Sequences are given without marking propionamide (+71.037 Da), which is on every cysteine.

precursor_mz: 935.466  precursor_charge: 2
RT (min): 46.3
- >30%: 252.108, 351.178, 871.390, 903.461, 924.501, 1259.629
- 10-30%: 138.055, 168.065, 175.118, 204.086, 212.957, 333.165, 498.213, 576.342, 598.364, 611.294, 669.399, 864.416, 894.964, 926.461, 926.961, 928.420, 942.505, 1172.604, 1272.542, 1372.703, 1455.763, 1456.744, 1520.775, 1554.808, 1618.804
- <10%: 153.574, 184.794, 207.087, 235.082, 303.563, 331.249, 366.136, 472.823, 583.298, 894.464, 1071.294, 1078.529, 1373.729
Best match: HNVM(+15.99)ISTEW(+15.99)AAPNVLR
Conf.: more likely than not
Neutral mass: 1868.917 Da
Annotation: {"y1": 175.118, "y5": 598.364, "y6": 669.399, "y8": 942.505, "y10": 1172.604, "y11": 1259.629, "y12": 1372.703, "y14": 1618.804, "b2": 252.108, "b3": 351.178, "b4": 498.213, "b5": 611.294, "b8": 928.420, "b11": 1272.542, "y14-CH4SO": 1554.808, "b2-NH3": 235.082, "b3-H2O": 333.165, "b8-CH4SO": 864.416, "a5": 583.298, "precursor-CH4SO(2+)": 903.461, "precursor-H2O(2+)": 926.461, "precursor-NH3(2+)": 926.961}

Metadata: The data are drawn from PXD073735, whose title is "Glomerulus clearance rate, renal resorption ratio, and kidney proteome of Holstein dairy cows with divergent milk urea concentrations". The sample was taken from Bos taurus. Sample conditions: strain: German Holstein; material: kidney cortex and medulla; medium: total mixed ration, 15% crude protein. Enzyme used for proteolysis: trypsin. Instrument: Q Exactive HF.